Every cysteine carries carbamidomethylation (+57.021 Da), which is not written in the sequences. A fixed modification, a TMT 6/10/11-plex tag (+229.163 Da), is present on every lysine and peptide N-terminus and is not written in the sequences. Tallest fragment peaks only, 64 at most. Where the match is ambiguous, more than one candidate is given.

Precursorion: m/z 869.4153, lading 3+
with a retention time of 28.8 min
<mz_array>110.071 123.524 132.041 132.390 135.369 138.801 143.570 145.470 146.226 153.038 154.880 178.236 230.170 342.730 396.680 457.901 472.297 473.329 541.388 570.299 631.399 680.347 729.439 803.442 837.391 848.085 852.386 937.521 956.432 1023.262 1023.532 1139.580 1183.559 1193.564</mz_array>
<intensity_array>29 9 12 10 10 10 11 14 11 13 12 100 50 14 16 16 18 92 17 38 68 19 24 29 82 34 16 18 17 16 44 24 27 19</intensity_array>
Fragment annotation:
473.329,y2
631.399,y4
803.442,y6
1023.532,y8
1183.559,y9
472.297,b2
729.439,b5
937.521,b7
1139.580,b9
570.299,b9++
848.085,precursor-CH4SO+++
110.071,immonium H
230.170,cleaved tag
Proposed sequence: LEAVSHASDM[+15.9949]HCGYGDSAPK
Confidence in the match: 0.90
Close rivals: n/a
Modified residues: oxidation on M10 | Elemental formula: C104[13C]8H174N28[15N]2O37S2 | Theoretical neutral mass: 2605.2307 Da | Precursor error: -2.5 ppm | Protein match: Adenylyl cyclase-associated protein (CAP1, A0ABI8AJ08) | Position in protein: 22-41 | Taxon: Felis catus | Neutral mass: 2605.224 Da

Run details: Organism of origin: Felis catus. Sample conditions: material: kidney medulla. Protease for the digest: trypsin. The measurements were made on Orbitrap Fusion Lumos.